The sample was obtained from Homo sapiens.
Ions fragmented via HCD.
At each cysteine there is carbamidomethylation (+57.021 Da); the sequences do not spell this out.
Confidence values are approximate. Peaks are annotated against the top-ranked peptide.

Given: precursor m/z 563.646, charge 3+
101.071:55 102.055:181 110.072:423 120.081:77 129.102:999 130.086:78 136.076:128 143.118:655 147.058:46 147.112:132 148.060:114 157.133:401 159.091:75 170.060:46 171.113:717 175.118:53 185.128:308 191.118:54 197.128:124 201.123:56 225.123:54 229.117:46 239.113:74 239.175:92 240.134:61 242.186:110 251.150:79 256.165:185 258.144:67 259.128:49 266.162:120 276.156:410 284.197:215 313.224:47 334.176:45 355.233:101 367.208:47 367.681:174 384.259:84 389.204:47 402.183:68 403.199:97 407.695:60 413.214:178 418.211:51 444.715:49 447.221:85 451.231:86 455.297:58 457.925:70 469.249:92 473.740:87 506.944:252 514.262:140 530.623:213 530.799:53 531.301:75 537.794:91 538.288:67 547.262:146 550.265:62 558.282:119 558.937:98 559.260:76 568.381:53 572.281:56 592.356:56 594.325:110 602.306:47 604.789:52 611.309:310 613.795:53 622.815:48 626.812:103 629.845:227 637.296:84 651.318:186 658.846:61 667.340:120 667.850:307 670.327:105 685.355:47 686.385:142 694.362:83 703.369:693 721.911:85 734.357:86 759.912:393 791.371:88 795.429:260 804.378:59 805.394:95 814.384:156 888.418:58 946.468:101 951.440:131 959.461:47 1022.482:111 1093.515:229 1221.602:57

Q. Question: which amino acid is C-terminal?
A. E, that is, glutamate.

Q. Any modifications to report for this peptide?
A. No, nothing to report.

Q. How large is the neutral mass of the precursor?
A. 1687.916 Da; that is (m/z − 1.00728) times 3.

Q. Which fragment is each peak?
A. y1 (148.060) | y2 (276.156) | y3 (413.214) | y4 (514.262) | y5 (651.318) | y6 (814.384) | y6 2+ (407.695) | y7 (951.440) | y8 (1022.482) | y9 (1093.515) | y9 2+ (547.262) | y10 (1221.602) | y10 2+ (611.309) | y11 2+ (667.850) | y12 2+ (703.369) | y12 3+ (469.249) | y13 2+ (759.912) | y13 3+ (506.944) | y14 2+ (795.429) | y14 3+ (530.623) | b2 (171.113) | b3 (284.197) | b4 (355.233) | y2-H2O (258.144) | y2-NH3 (259.128) | y10-H2O 2+ (602.306) | y11-H2O 2+ (658.846) | y12-H2O 2+ (694.362) | a2 (143.118) | int. AI-CO (157.133) | int. AI (185.128) | int. HT (239.113) | int. LK (242.186) | int. AIA (256.165) | int. HK (266.162) | int. ALK (313.224) | int. THK (367.208) | int. ALKA (384.259) | immonium E (102.055) | immonium H (110.072) | immonium Y (136.076)

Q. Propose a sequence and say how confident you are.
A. VAIALKAAHYHTHKE (0.99)